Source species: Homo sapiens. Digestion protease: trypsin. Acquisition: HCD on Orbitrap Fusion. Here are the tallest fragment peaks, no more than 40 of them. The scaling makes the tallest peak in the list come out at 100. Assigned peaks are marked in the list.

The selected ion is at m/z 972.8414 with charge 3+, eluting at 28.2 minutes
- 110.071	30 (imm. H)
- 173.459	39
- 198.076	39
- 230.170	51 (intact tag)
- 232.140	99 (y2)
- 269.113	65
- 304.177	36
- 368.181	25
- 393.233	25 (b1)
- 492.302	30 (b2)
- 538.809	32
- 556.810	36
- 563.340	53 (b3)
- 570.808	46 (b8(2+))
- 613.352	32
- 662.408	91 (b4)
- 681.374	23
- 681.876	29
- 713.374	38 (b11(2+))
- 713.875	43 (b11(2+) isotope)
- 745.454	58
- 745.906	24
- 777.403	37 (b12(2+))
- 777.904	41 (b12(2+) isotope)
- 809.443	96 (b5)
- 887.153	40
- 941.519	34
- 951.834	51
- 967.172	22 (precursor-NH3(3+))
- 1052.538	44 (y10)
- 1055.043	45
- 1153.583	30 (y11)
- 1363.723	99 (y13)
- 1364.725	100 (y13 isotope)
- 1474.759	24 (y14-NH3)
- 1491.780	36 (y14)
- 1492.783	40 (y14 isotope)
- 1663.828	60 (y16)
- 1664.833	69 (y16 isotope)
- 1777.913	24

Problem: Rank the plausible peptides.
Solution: (+229.16)-YVAVM(+15.99)PPHIGDQPLTGAYTVTLDGR [99%]

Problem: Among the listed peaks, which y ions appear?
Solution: y2, y10, y11, y13, y14 and y16.

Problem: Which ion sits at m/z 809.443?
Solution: m/z 809.443 is b5: the first 5 residues (YVAVM), charge 1+.

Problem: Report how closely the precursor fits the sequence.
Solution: A theoretical m/z of 972.8424 puts the error at -1.0 ppm.

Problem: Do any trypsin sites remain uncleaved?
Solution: Zero missed sites.